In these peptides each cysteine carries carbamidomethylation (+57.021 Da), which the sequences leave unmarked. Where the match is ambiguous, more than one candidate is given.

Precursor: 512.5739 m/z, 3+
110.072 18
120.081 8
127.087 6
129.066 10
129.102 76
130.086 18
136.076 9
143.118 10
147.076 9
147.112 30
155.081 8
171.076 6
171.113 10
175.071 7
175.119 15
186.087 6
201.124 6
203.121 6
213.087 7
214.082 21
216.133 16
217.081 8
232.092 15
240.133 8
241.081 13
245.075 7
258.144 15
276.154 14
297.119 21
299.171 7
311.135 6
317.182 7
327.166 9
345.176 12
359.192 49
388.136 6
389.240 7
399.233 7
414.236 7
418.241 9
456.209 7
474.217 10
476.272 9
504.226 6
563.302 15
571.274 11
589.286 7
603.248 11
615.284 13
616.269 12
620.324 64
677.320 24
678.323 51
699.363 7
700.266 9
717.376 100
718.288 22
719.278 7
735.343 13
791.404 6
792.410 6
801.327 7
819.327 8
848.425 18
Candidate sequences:
- SKEEEDTPGSSLEK (prob. 0.99)
Modified residues: none
Formula: C62H102N16O29
Precursor mass error: +0.0 ppm
Share of listed intensity explained: 63%
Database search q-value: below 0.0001
Stretches of unproven order: S1-K2, E5-D6
Fragment matches: y(1) = 147.112, y(2) = 276.154, y(3) = 389.240, y(4) = 476.272, y(5) = 563.302, y(6) = 620.324, y(7) = 717.376, y(7)²⁺ = 359.192, b(2) = 216.133, b(3) = 345.176, b(4) = 474.217, b(6) = 718.288, b(7) = 819.327, y(1)-H2O = 129.102, y(1)-NH3 = 130.086, y(2)-H2O = 258.144, y(7)-H2O = 699.363, b(3)-H2O = 327.166, b(4)-H2O = 456.209, b(7)-H2O = 801.327, a(3) = 317.182, PG-CO internal = 127.087, SS-CO internal = 147.076, PG internal = 155.081, SS internal = 175.071, SL internal = 201.124, GSS-H2O internal = 214.082, DT internal = 217.081, GSS internal = 232.092, ED internal = 245.075, EEE internal = 388.136, PGSSLE internal = 571.274

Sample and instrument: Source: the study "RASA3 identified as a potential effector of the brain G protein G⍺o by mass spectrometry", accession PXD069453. The biological material was derived from Mus musculus. Sample conditions: material: whole brain lysate immunoprecipitate; treatment: anti-Gαo IP, GTPγS; dose: 100 µM nucleotide; extract: gel plug in-gel tryptic digest. Enzyme: trypsin. Instrument used: Q Exactive Plus.